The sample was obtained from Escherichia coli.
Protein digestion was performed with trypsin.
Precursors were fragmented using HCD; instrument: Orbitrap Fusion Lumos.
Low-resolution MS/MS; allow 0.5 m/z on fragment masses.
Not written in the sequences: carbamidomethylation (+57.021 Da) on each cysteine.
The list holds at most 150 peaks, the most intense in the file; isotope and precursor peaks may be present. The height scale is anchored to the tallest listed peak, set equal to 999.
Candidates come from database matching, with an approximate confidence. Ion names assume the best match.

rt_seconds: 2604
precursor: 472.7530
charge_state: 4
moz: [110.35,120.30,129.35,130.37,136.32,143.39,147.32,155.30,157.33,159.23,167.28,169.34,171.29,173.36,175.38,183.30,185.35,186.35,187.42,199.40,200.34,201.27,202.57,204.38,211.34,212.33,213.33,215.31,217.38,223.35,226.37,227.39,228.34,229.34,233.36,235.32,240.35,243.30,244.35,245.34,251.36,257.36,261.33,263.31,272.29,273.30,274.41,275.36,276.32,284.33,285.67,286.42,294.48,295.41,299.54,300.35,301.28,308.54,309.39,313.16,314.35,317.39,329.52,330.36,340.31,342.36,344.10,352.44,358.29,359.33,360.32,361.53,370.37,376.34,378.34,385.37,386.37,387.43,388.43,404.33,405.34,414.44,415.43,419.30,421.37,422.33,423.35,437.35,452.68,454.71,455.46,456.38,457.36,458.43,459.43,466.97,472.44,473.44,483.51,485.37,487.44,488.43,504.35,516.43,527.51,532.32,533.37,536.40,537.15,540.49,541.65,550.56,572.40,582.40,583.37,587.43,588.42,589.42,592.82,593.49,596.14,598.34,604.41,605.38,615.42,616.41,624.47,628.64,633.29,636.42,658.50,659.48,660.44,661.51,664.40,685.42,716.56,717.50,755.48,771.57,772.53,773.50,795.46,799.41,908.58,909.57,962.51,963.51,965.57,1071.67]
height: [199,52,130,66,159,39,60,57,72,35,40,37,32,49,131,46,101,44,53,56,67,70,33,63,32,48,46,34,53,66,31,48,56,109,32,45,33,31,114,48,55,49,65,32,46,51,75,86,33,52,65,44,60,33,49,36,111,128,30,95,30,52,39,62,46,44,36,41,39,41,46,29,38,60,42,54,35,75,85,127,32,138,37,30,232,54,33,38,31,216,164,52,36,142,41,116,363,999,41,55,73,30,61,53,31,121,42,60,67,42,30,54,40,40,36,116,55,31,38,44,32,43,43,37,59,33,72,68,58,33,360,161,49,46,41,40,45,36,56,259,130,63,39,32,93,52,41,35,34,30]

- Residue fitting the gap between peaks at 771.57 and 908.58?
  The residue matching the gap of 137.01 is histidine (H), residue mass 137.06.

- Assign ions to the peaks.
  175.38 → y1
387.43 → y3
458.43 → y4
587.43 → y5
658.50 → y6
771.57 → y7
908.58 → y8
454.71 → y8^2
1071.67 → y9
536.40 → y9^2
628.64 → y11^2
244.35 → b2
404.33 → b3
532.32 → b4
633.29 → b5
370.37 → y3-NH3
615.42 → b5-H2O
129.35 → a1
110.35 → imm(H)
136.32 → imm(Y)
405.34 → b3 M+1
459.43 → y4 M+1
533.37 → b4 M+1
588.42 → y5 M+1
659.48 → y6 M+1
772.53 → y7 M+1
909.57 → y8 M+1

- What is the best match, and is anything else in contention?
  #1 RSCQTALYHIAEALVR, probability 99%

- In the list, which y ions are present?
  y1, y3, y4, y5, y6, y7, y8, y9 and y11.